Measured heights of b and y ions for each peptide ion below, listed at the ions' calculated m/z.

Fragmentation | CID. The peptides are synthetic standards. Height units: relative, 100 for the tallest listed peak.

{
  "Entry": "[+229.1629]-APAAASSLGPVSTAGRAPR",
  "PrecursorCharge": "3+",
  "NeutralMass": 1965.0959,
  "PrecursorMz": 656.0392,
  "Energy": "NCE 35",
  "ions": [[272.172, 3, "y2"], [301.207, 13, "b1"], [343.209, 2, "y3"], [408.228, 1, "y8²⁺"], [469.297, 3, "b3"], [506.288, 4, "y10²⁺"], [534.799, 8, "y11²⁺"], [540.334, 8, "b4"], [556.331, 4, "y5"], [591.341, 3, "y12²⁺"], [611.371, 9, "b5"], [627.369, 5, "y6"], [634.857, 17, "y13²⁺"], [678.373, 3, "y14²⁺"], [698.403, 5, "b6"], [713.892, 5, "y15²⁺"], [728.416, 2, "y7"], [749.410, 5, "y16²⁺"], [784.929, 4, "y17²⁺"], [785.435, 9, "b7"], [812.454, 9, "b16²⁺"], [815.448, 4, "y8"], [833.455, 100, "y18²⁺"], [847.973, 3, "b17²⁺"], [896.499, 7, "b18²⁺"], [898.520, 7, "b8"], [955.541, 6, "b9"], [1011.569, 2, "y10"], [1052.594, 2, "b10"], [1068.591, 2, "y11"]]
}

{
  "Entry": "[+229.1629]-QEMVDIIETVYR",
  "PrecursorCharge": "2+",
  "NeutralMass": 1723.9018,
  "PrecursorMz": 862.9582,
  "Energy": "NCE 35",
  "ions": [[338.182, 2, "y2"], [358.229, 12, "b1"], [437.251, 1, "y3"], [487.271, 23, "b2"], [538.298, 26, "y4"], [618.312, 18, "b3"], [619.826, 5, "y10²⁺"], [667.341, 5, "y5"], [717.380, 16, "b4"], [780.425, 7, "y6"], [832.407, 100, "b5"], [893.509, 59, "y7"], [945.491, 25, "b6"], [1008.536, 16, "y8"], [1058.575, 13, "b7"], [1107.604, 12, "y9"], [1187.618, 19, "b8"], [1238.645, 21, "y10"], [1288.666, 3, "b9"], [1367.688, 15, "y11"], [1387.734, 2, "b10"], [1550.797, 5, "b11"]]
}

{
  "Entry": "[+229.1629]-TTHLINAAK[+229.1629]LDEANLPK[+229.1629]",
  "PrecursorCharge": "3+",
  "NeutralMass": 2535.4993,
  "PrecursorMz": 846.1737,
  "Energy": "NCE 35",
  "ions": [[331.218, 5, "b1"], [376.276, 10, "y1"], [386.250, 1, "y5²⁺"], [432.266, 4, "b2"], [455.271, 1, "b6²⁺"], [473.328, 54, "y2"], [490.790, 1, "b7²⁺"], [526.309, 1, "b8²⁺"], [569.324, 12, "b3"], [586.413, 9, "y3"], [682.409, 15, "b4"], [700.456, 12, "y4"], [704.937, 18, "b9²⁺"], [743.456, 10, "y9²⁺"], [761.479, 18, "b10²⁺"], [771.493, 16, "y5"], [778.974, 9, "y10²⁺"], [795.493, 15, "b5"], [814.493, 25, "y11²⁺"], [818.993, 100, "b11²⁺"], [871.514, 18, "y12²⁺"], [883.514, 31, "b12²⁺"], [900.535, 32, "y6"], [909.536, 10, "b6"], [919.033, 20, "b13²⁺"], [928.056, 34, "y13²⁺"], [976.054, 31, "b14²⁺"], [980.573, 6, "b7"], [984.598, 21, "y14²⁺"], [1015.562, 12, "y7"], [1032.596, 58, "b15²⁺"], [1051.610, 5, "b8"], [1053.128, 10, "y15²⁺"], [1081.123, 2, "b16²⁺"], [1103.652, 16, "y16²⁺"], [1128.646, 9, "y8"], [1485.904, 1, "y9"], [1636.979, 1, "b11"]]
}

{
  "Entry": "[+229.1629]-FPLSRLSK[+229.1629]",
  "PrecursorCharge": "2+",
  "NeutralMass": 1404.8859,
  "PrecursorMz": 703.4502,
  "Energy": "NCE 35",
  "ions": [[376.276, 12, "y1"], [377.239, 47, "b1"], [415.758, 2, "b5²⁺"], [463.308, 6, "y2"], [472.300, 2, "b6²⁺"], [474.291, 3, "b2"], [515.335, 23, "y7²⁺"], [515.816, 1, "b7²⁺"], [576.392, 13, "y3"], [587.375, 3, "b3"], [674.407, 7, "b4"], [732.493, 2, "y4"], [819.525, 3, "y5"], [830.509, 6, "b5"], [932.609, 3, "y6"], [943.593, 2, "b6"], [1029.662, 100, "y7"], [1030.625, 44, "b7"]]
}

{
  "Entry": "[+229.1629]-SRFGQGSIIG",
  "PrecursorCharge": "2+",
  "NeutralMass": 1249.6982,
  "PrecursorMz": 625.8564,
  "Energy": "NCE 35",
  "ions": [[189.123, 1, "y2"], [389.239, 1, "y4"], [403.230, 2, "b5²⁺"], [431.740, 4, "b6²⁺"], [473.303, 2, "b2"], [475.256, 41, "b7²⁺"], [531.798, 100, "b8²⁺"], [574.320, 18, "y6"], [588.340, 91, "b9²⁺"], [677.393, 1, "b4"], [805.452, 2, "b5"], [862.473, 1, "b6"], [934.510, 1, "y9"], [949.505, 8, "b7"], [1062.589, 16, "b8"]]
}

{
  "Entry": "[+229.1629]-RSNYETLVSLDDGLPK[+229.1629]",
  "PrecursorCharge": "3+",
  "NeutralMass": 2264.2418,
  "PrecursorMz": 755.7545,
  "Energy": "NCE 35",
  "ions": [[237.155, 1, "b2²⁺"], [376.276, 10, "y1"], [386.271, 1, "b1"], [440.230, 3, "b5²⁺"], [473.328, 100, "y2"], [490.754, 5, "b6²⁺"], [547.296, 17, "b7²⁺"], [586.413, 5, "y3"], [587.346, 3, "b3"], [596.830, 31, "b8²⁺"], [640.346, 21, "b9²⁺"], [643.434, 23, "y4"], [696.888, 8, "b10²⁺"], [758.461, 1, "y5"], [811.915, 35, "b12²⁺"], [839.959, 2, "y13²⁺"], [840.426, 19, "b13²⁺"], [873.488, 15, "y6"], [879.452, 2, "b5"], [896.980, 74, "y14²⁺"], [945.494, 4, "b15²⁺"], [980.500, 1, "b6"], [986.572, 4, "y7"], [1073.604, 9, "y8"], [1093.584, 4, "b7"], [1172.672, 1, "y9"], [1192.652, 6, "b8"], [1279.684, 2, "b9"]]
}

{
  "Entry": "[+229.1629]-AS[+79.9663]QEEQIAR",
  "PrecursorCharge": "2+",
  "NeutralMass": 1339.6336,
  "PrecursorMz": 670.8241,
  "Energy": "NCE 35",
  "ions": [[246.156, 8, "y2"], [301.207, 24, "b1"], [359.240, 13, "y3"], [468.206, 19, "b2"], [487.299, 64, "y4"], [596.264, 6, "b3"], [616.341, 59, "y5"], [725.307, 33, "b4"], [745.384, 24, "y6"], [854.349, 35, "b5"], [873.442, 100, "y7"], [982.408, 24, "b6"], [1040.441, 8, "y8"], [1095.492, 17, "b7"], [1166.529, 20, "b8"]]
}

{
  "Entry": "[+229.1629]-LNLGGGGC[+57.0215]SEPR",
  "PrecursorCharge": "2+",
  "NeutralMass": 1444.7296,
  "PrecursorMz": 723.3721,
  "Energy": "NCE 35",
  "ions": [[272.172, 52, "y2"], [343.254, 14, "b1"], [457.297, 18, "b2"], [488.246, 2, "y4"], [570.381, 18, "b3"], [627.403, 7, "b4"], [648.277, 2, "y5"], [684.424, 7, "b5"], [705.298, 9, "y6"], [741.446, 4, "b6"], [762.320, 4, "y7"], [798.467, 5, "b7"], [819.341, 7, "y8"], [876.363, 34, "y9"], [958.498, 6, "b8"], [989.447, 12, "y10"], [1045.530, 5, "b9"], [1103.490, 33, "y11"], [1174.572, 100, "b10"], [1271.625, 3, "b11"]]
}

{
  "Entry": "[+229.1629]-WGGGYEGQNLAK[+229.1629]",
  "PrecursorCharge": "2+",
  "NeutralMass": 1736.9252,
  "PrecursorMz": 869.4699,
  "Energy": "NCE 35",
  "ions": [[376.276, 70, "y1"], [416.250, 43, "b1"], [447.313, 58, "y2"], [473.271, 22, "b2"], [530.292, 20, "b3"], [560.397, 29, "y3"], [587.314, 29, "b4"], [604.827, 2, "y9²⁺"], [674.440, 40, "y4"], [750.377, 48, "b5"], [802.498, 11, "y5"], [859.520, 70, "y6"], [879.420, 76, "b6"], [936.441, 18, "b7"], [988.562, 36, "y7"], [1064.500, 37, "b8"], [1151.626, 18, "y8"], [1178.543, 48, "b9"], [1208.647, 21, "y9"], [1265.669, 30, "y10"], [1291.627, 46, "b10"], [1322.690, 100, "y11"], [1362.664, 57, "b11"]]
}

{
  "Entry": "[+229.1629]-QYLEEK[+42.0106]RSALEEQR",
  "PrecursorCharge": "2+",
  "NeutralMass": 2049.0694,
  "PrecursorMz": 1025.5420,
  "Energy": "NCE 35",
  "ions": [[303.178, 25, "y2"], [358.229, 26, "b1"], [416.712, 2, "y7²⁺"], [432.220, 29, "y3"], [521.292, 31, "b2"], [561.263, 9, "y4"], [579.815, 11, "y9²⁺"], [609.838, 3, "b7²⁺"], [634.376, 34, "b3"], [644.336, 16, "y10²⁺"], [653.354, 10, "b8²⁺"], [674.347, 11, "y5"], [688.872, 9, "b9²⁺"], [708.857, 8, "y11²⁺"], [745.384, 33, "y6"], [763.419, 70, "b4"], [765.400, 11, "y12²⁺"], [809.936, 26, "b11²⁺"], [832.416, 54, "y7"], [846.931, 11, "y13²⁺"], [874.457, 42, "b12²⁺"], [892.461, 82, "b5"], [938.486, 77, "b13²⁺"], [988.517, 16, "y8"], [1062.567, 22, "b6"], [1158.623, 57, "y9"], [1218.668, 28, "b7"], [1287.665, 35, "y10"], [1305.700, 10, "b8"], [1376.737, 14, "b9"], [1416.708, 5, "y11"], [1489.821, 11, "b10"], [1529.792, 1, "y12"], [1618.864, 69, "b11"], [1692.855, 2, "y13"], [1747.906, 100, "b12"], [1875.965, 29, "b13"]]
}